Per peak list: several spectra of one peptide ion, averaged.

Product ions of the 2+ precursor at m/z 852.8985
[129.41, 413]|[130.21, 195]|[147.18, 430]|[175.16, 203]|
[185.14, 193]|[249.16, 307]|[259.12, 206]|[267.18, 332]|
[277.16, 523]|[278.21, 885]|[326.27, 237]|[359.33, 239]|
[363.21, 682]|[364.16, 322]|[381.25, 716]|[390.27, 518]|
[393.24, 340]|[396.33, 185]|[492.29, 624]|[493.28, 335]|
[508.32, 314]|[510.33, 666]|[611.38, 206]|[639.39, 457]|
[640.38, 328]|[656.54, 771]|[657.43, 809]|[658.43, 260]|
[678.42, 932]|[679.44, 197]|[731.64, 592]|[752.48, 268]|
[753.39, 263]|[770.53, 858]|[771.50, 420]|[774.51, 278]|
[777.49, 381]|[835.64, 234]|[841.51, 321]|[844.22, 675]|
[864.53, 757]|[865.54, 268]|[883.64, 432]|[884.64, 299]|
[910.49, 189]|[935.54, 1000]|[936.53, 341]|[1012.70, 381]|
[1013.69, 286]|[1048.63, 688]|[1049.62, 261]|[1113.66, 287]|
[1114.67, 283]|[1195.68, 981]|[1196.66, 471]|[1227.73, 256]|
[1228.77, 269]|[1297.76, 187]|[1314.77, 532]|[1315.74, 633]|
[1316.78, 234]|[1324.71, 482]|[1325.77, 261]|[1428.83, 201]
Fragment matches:
147.18: y1
278.21: y2
363.21: b3-H2O
381.25: b3
393.24: y3
492.29: b4-H2O
508.32: y4
510.33: b4
639.39: b5-H2O
657.43: b5
658.43: b5 M+1
678.42: y6
679.44: y6 M+1
731.64: y13^2+
752.48: b6-H2O
770.53: b6
771.50: b6 M+1
777.49: y7
841.51: b7
844.22: precursor-H2O^2+
864.53: y8
865.54: y8 M+1
910.49: b8-H2O
935.54: y9
936.53: y9 M+1
1048.63: y10
1049.62: y10 M+1
1195.68: y11
1196.66: y11 M+1
1324.71: y12
1325.77: y12 M+1
Rank 1: ENHEFLASVGLDDMK
How sure: 99%
Lower-ranked matches: nothing close
Modifications: none
Calculated monoisotopic mass: 1703.7825 Da
Intensity explained: 61%

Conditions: The specimen is from Zea mays. Fragmentation by HCD. Fragments were measured at unit resolution, so match them within 0.5 m/z.